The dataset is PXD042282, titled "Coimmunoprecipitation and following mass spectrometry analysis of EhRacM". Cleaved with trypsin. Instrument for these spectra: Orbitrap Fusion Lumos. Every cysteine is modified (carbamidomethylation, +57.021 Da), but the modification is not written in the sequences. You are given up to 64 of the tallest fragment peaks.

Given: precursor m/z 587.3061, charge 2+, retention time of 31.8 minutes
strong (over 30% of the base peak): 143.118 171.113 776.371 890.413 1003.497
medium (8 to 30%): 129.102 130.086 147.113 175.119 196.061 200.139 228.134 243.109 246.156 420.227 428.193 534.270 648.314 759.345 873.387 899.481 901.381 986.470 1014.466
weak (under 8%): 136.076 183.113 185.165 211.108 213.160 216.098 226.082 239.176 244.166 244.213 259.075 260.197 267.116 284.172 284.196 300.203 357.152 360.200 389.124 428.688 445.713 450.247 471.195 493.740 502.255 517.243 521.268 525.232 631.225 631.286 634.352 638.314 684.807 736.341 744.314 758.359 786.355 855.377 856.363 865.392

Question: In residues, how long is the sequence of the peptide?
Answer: The peptide is 10 residues long.

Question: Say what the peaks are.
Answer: 147.113 (y1) | 260.197 (y2) | 420.227 (y3) | 534.270 (y4) | 648.314 (y5) | 776.371 (y6) | 890.413 (y7) | 445.713 (y7(2+)) | 1003.497 (y8) | 502.255 (y8(2+)) | 171.113 (b2) | 284.196 (b3) | 129.102 (y1-H2O) | 130.086 (y1-NH3) | 517.243 (y4-NH3) | 631.286 (y5-NH3) | 759.345 (y6-NH3) | 873.387 (y7-NH3) | 986.470 (y8-NH3) | 493.740 (y8-NH3(2+)) | 143.118 (a2) | 185.165 (internal VI-CO) | 200.139 (internal IN-CO) | 213.160 (internal VI) | 228.134 (internal IN) | 243.109 (internal NQ) | 357.152 (internal NQN) | 389.124 (internal NNC) | 471.195 (internal NQNN)

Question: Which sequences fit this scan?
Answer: AVINQNNCIK (99%)

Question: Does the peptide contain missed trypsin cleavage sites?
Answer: Missed sites: 0.

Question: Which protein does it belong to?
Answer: Fe-hydrogenase, putative (EHI_005060, A0A8U0WQ60), residues 144 to 153.